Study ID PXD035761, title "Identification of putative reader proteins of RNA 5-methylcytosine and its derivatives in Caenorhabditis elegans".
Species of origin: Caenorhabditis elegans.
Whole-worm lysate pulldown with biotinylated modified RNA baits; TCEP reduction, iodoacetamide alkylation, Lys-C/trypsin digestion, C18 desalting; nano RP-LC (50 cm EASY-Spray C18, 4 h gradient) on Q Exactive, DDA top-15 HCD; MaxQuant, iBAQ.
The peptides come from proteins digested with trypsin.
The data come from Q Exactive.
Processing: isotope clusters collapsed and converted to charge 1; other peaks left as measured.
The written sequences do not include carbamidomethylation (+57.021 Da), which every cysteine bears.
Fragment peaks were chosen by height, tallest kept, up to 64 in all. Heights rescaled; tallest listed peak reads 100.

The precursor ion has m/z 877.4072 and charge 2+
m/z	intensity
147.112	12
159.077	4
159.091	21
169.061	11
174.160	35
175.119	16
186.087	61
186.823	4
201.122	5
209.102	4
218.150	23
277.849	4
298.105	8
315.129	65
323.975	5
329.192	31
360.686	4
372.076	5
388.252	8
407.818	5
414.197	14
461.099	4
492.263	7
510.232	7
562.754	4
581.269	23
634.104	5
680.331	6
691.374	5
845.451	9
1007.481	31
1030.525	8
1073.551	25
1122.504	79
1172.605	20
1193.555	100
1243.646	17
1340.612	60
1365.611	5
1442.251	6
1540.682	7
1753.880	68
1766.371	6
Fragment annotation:
| m/z | ion |
|---|---|
| 175.12 | y1 |
| 329.19 | y3 |
| 1007.48 | y9 |
| 1122.50 | y10 |
| 1193.56 | y11 |
| 1340.61 | y12 |
| 186.09 | b2 |
| 315.13 | b3 |
| 414.20 | b4 |
| 169.06 | b2-NH3 |
| 298.11 | b3-NH3 |
| 201.12 | internal-TV |
Peptide matches: {"NAEVFAN[Deamidated]GETVEYPGR": "99%"}
PTMs: deamidation on N7; Molecular formula: C76H112N20O28; Calculated mass: 1752.7955 Da; Precursor mass error: +2.5 ppm; Share of listed intensity explained: 57%; Bonds covered: 8 of 15; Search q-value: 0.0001; Protein match: Dehydrogenase/reductase SDR family member 1 (dhs-9, Q9N538); Residues: 226-241; Measured neutral mass: 1752.800 Da; Order taken from the database: N1-A2, G8-Y13, P14-G15